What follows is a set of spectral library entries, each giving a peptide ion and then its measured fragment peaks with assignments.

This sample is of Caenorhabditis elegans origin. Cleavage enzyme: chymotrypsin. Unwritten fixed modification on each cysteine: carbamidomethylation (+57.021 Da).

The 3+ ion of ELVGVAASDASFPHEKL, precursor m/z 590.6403
[143.082, 14] = internal-AA
[143.118, 4] = internal-VA-CO
[157.097, 26] = internal-VG
[159.077, 7] = internal-AS
[166.061, 3]
[166.086, 4]
[171.113, 6] = internal-VA
[183.113, 8]
[183.149, 4]
[185.092, 3]
[185.165, 3]
[188.070, 5]
[197.129, 22]
[203.066, 11] = internal-SD
[205.097, 3]
[207.124, 4] = internal-PH-CO
[211.145, 3]
[212.103, 4] = internal-AAS-H2O
[215.139, 100] = a2
[225.124, 11] = b2-H2O
[228.134, 33] = internal-GVA
[230.113, 6] = internal-AAS
[235.075, 3]
[235.119, 27] = internal-PH
[240.135, 9]
[242.149, 4] = internal-VAA
[243.134, 46] = b2
[246.127, 4]
[249.099, 5] = internal-HE-H2O
[254.150, 5]
[256.093, 8] = internal-ASD-H2O
[256.129, 5]
[256.166, 10] = internal-VGV
[260.197, 12] = y2
[263.139, 24]
[267.109, 9] = internal-HE
[270.145, 3]
[271.177, 6]
[274.103, 13] = internal-ASD
[274.122, 8]
[279.134, 7]
[296.197, 11]
[299.172, 11] = internal-GVAA
[299.208, 4]
[324.192, 24] = b3-H2O
[327.130, 6]
[327.203, 4] = internal-VGVA
[329.182, 5] = internal-VAAS
[341.040, 3]
[343.125, 3]
[345.141, 7] = internal-AASD
[347.139, 9]
[353.218, 4]
[364.163, 12] = internal-PHE
[371.229, 7] = y3-H2O
[381.214, 24] = b4-H2O
[383.410, 3]
[386.199, 3]
[389.240, 11] = y3
[395.203, 7] = internal-HEK
[399.225, 4] = b4
[416.178, 4]
[452.287, 6]
[462.201, 3]
[464.748, 7] = y8++
[480.283, 4] = b5-H2O
[485.197, 3]
[492.257, 23] = internal-PHEK
[498.213, 3]
[510.271, 6]
[511.227, 3] = internal-FPHE
[526.299, 19] = y4
[551.321, 3] = b6-H2O
[559.282, 5]
[598.262, 6]
[601.295, 6] = y11++
[605.342, 5] = y5-H2O
[623.352, 94] = y5
[627.812, 3] = y12-H2O++
[636.816, 11] = y12++
[651.292, 3]
[726.358, 7]
[770.420, 20] = y6
[784.326, 4]
[797.392, 4]
[857.452, 31] = y7
[871.356, 6]
[912.422, 5]
[928.490, 25] = y8
[999.445, 6]
[1043.518, 23] = y9
[1113.526, 4] = y10-NH3
[1130.548, 56] = y10
[1183.572, 5] = y11-H2O
[1201.585, 16] = y11
[1254.603, 4] = y12-H2O
[1272.622, 19] = y12
[1337.652, 3]
[1362.146, 3]
[1540.151, 3]
Confidence in the match: confident, 99%

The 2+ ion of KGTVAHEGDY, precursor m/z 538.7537
[110.072, 39] = H immonium
[129.102, 84]
[136.076, 47] = Y immonium
[141.102, 6]
[155.118, 4]
[165.055, 20]
[168.113, 7] = b2-H2O
[169.061, 4]
[169.097, 15] = b2-NH3
[173.056, 5] = internal-GD
[181.109, 7] = internal-AH-CO
[182.081, 68] = y1
[186.124, 22] = b2
[192.077, 4]
[209.104, 32] = internal-AH
[239.114, 6] = internal-HE-CO
[249.099, 7] = internal-HE-H2O
[251.103, 10]
[256.093, 4]
[262.071, 5]
[267.109, 33] = internal-HE
[269.161, 4] = b3-H2O
[279.098, 6] = y2-H2O
[284.088, 21] = internal-EGD-H2O
[287.172, 6] = b3
[297.109, 34] = y2
[302.099, 15] = internal-EGD
[306.120, 5] = internal-HEG-H2O
[308.172, 13] = internal-VAH
[324.131, 6] = internal-HEG
[329.183, 7] = internal-GTVA
[338.147, 22] = internal-AHE
[353.188, 5] = b7-H2O++
[354.130, 5] = y3
[358.245, 11] = a4
[368.230, 6] = b4-H2O
[381.225, 5]
[381.699, 6] = b8-H2O++
[386.241, 7] = b4
[395.168, 7] = internal-AHEG
[409.220, 12] = internal-TVAH
[411.273, 4]
[419.157, 7]
[420.236, 7]
[421.220, 4]
[429.283, 10] = a5
[437.215, 10] = internal-VAHE
[438.247, 33]
[439.158, 42] = internal-HEGD
[439.212, 18] = b9-H2O++
[457.168, 6]
[457.278, 32] = b5
[465.163, 4] = y4-H2O
[466.242, 48]
[483.173, 11] = y4
[494.237, 5]
[510.195, 33]
[528.206, 4]
[549.316, 14]
[566.342, 35] = a6
[567.290, 13]
[576.326, 22] = b6-H2O
[577.273, 13]
[577.310, 24] = b6-NH3
[584.211, 4]
[594.337, 100] = b6
[595.284, 52]
[602.222, 10] = y5-H2O
[609.264, 10]
[620.232, 88] = y5
[634.295, 5]
[652.307, 19]
[656.232, 4]
[673.259, 8] = y6-H2O
[678.358, 6]
[688.342, 4]
[691.270, 46] = y6
[695.385, 15] = a7
[705.369, 6] = b7-H2O
[706.354, 18] = b7-NH3
[710.311, 14]
[723.380, 43] = b7
[745.364, 5]
[749.322, 15]
[763.376, 12] = b8-NH3
[767.333, 57]
[780.402, 27] = b8
[785.343, 9]
[790.338, 15] = y7
[860.392, 15]
[873.375, 5] = y8-H2O
[878.404, 49] = b9-NH3
[891.386, 19] = y8
[895.430, 90] = b9
[913.438, 26]
[930.396, 25] = y9-H2O
[948.406, 65] = y9
[1030.497, 8]
[1041.470, 10]
[1058.492, 18]
Confidence in the match: confident, 99%

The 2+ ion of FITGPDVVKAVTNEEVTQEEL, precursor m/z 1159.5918
[183.113, 8]
[195.076, 15]
[197.129, 7]
[201.124, 10]
[212.103, 18]
[216.098, 13]
[230.101, 7]
[230.114, 100]
[233.165, 83] = a2
[240.098, 15]
[241.082, 57]
[243.134, 37] = y2-H2O
[244.093, 13]
[258.109, 39]
[261.160, 40] = b2
[270.109, 16] = internal-GPD
[311.172, 7] = internal-VTQ-H2O
[312.156, 30] = internal-PDV
[324.119, 7]
[329.182, 10] = internal-VTQ
[341.182, 8]
[342.130, 16]
[345.141, 10] = internal-TNE
[359.157, 52] = internal-TQE
[362.208, 15] = b3
[369.140, 21] = internal-QEE-H2O
[369.178, 17] = internal-GPDV
[371.157, 22] = internal-TGPD
[373.136, 15] = internal-NEE
[387.152, 16] = internal-QEE
[390.187, 10] = y3
[401.218, 7] = b4-H2O
[410.120, 8]
[411.224, 7] = internal-PDVV
[419.228, 10] = b4
[440.252, 13]
[442.230, 12]
[452.216, 16]
[453.162, 7]
[458.225, 10] = internal-EVTQ
[468.246, 13]
[470.226, 34]
[474.185, 16] = internal-TNEE
[482.227, 10]
[488.200, 23] = internal-TQEE
[500.236, 25] = y4-H2O
[521.083, 7]
[551.283, 9]
[555.244, 8]
[569.295, 21]
[573.254, 17]
[587.268, 8]
[613.299, 7] = b6-H2O
[619.295, 9] = y5
[667.380, 12]
[697.390, 11]
[702.383, 13] = a7
[709.426, 9]
[712.367, 17] = b7-H2O
[716.364, 8]
[730.378, 30] = b7
[736.396, 9] = b14++
[742.411, 8]
[750.413, 8]
[766.447, 13]
[768.425, 16]
[772.386, 21]
[811.438, 12] = b8-H2O
[829.448, 22] = b8
[853.446, 10]
[867.495, 26]
[871.452, 24]
[924.515, 10]
[954.496, 8]
[957.541, 10] = b9
[970.522, 10]
[972.502, 11]
[1010.571, 16] = b10-H2O
[1028.578, 50] = b10
[1082.589, 10]
[1099.648, 10] = a11
[1109.629, 8] = b11-H2O
[1127.647, 65] = b11
[1182.598, 10]
[1211.631, 20]
[1228.697, 15] = b12
[1239.628, 15]
[1281.675, 8]
[1323.646, 9]
[1338.692, 7]
[1340.675, 25]
[1342.732, 13] = b13
[1439.739, 12]
[1471.779, 20] = b14
[1583.799, 11] = b15-NH3
[1600.825, 39] = b15
[1671.897, 9] = a16
[1672.879, 7]
[1699.890, 13] = b16
[1782.924, 9] = b17-H2O
Confidence in the match: confident, 99%

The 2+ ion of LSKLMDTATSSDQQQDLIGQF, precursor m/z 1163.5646
[169.061, 64]
[186.087, 100]
[189.933, 22]
[199.181, 38]
[201.123, 28] = b2
[206.072, 25]
[229.149, 24]
[231.113, 29]
[240.098, 25]
[244.093, 37]
[257.125, 52]
[265.495, 22]
[270.110, 27]
[276.135, 98] = y2-H2O
[282.111, 25]
[294.145, 43] = y2
[299.171, 31] = internal-IGQ
[300.136, 27]
[329.217, 32] = b3
[334.140, 41] = y3-NH3
[355.125, 74]
[357.178, 31] = internal-QDL
[372.152, 54] = internal-DQQ
[424.293, 47] = b4-H2O
[442.304, 75] = b4
[449.130, 30]
[480.371, 30]
[482.199, 36]
[488.256, 30] = internal-KLMD
[572.887, 27]
[573.342, 46] = b5
[688.371, 39] = b6
[690.569, 25]
[755.259, 28]
[758.828, 26]
[789.417, 38] = b7
[848.415, 31]
[860.453, 43] = b8
[875.908, 30]
[902.750, 29]
[961.510, 37] = b9
[1250.594, 49] = b12
[1378.656, 49] = b13
Confidence in the match: confident, 99%

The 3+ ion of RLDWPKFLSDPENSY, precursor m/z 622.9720
[156.077, 8]
[157.133, 8]
[160.858, 7]
[165.054, 18]
[166.086, 26]
[169.097, 11]
[173.128, 23]
[176.915, 12]
[182.081, 48] = y1
[185.129, 15]
[199.108, 18]
[201.124, 46]
[205.097, 14]
[208.411, 10]
[210.319, 8]
[226.154, 16]
[227.103, 34]
[233.165, 19]
[236.010, 9]
[254.150, 38]
[269.113, 20] = y2
[272.160, 100]
[279.170, 11]
[316.206, 11]
[320.122, 11]
[326.190, 13]
[341.146, 16] = internal-PEN
[343.198, 34]
[352.165, 27]
[372.584, 10]
[385.220, 46] = b3
[393.740, 33]
[429.289, 13]
[463.258, 24] = b7-H2O++
[527.768, 12]
[529.305, 12]
[546.255, 27]
[571.300, 41] = b4
[620.827, 16] = b10-H2O++
[685.379, 18]
[701.381, 19]
[714.347, 12]
[742.340, 15]
[742.880, 22] = b12++
[796.447, 22] = b6
[814.467, 25]
[827.436, 12]
[916.077, 11]
[1053.526, 32]
[1056.597, 13] = b8
[1064.571, 11]
[1258.660, 67] = b10
[1530.302, 11]
[1849.075, 12]
Confidence in the match: confident, 99%

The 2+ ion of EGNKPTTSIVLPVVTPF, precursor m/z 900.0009
[166.086, 3] = y1
[169.134, 15] = internal-PV-CO
[171.113, 5] = internal-PT-CO
[173.129, 1] = internal-SI-CO
[181.097, 1] = internal-PT-H2O
[183.149, 1] = internal-LP-CO
[197.129, 22] = internal-PV
[199.108, 8] = internal-PT
[201.124, 5] = internal-SI
[211.144, 2] = internal-LP
[213.160, 1] = internal-IV
[217.134, 2]
[226.119, 5]
[243.146, 2] = internal-NK
[263.139, 100] = y2
[268.203, 2]
[280.166, 2] = internal-VTP-H2O
[282.145, 2] = internal-PTT-H2O
[283.104, 2] = b3-H2O
[296.197, 13] = internal-PVV
[298.177, 3] = internal-VTP
[300.156, 1] = internal-PTT
[300.193, 2] = internal-SIV
[301.115, 2] = b3
[310.213, 3] = internal-VLP
[318.142, 1]
[351.166, 1]
[364.188, 15] = y3
[369.178, 3]
[369.250, 1]
[379.235, 6]
[381.287, 1]
[383.230, 1]
[387.188, 2] = internal-PTTS
[394.173, 4]
[395.265, 1]
[397.245, 12] = internal-PVVT
[401.240, 1] = internal-TSIV
[409.281, 2] = internal-VLPV
[411.199, 3] = b4-H2O
[429.210, 3] = b4
[445.245, 2] = y4-H2O
[450.743, 1]
[472.278, 2]
[482.262, 3]
[500.273, 5] = internal-PTTSI
[510.267, 1]
[510.329, 2]
[524.284, 3]
[526.264, 1] = b5
[528.276, 1]
[542.294, 2]
[581.330, 2]
[591.290, 1]
[599.341, 8] = internal-PTTSIV
[609.300, 1] = b6-H2O
[611.314, 1]
[623.352, 2]
[625.333, 1]
[627.314, 1] = b6
[641.365, 4] = y6-H2O
[659.377, 2] = y6
[692.342, 1]
[694.415, 2]
[710.350, 2] = b7-H2O
[712.427, 4]
[727.435, 2]
[728.361, 2] = b7
[779.373, 1]
[797.380, 4] = b8-H2O
[807.435, 1]
[815.392, 8] = b8
[825.448, 2]
[840.520, 3]
[882.470, 2]
[892.455, 2]
[910.464, 11] = b9-H2O
[927.495, 2]
[928.475, 15] = b9
[964.519, 1]
[973.511, 1]
[981.539, 1]
[991.521, 3]
[999.547, 2] = a10
[1009.533, 8] = b10-H2O
[1023.547, 1]
[1027.543, 25] = b10
[1041.560, 1]
[1094.617, 1]
[1104.604, 2]
[1112.629, 3] = a11
[1122.615, 8] = b11-H2O
[1124.592, 1]
[1140.627, 24] = b11
[1194.666, 1]
[1219.678, 1] = b12-H2O
[1223.667, 1]
[1237.680, 4] = b12
[1318.746, 1] = b13-H2O
[1336.747, 3] = b13
Confidence in the match: confident, 99%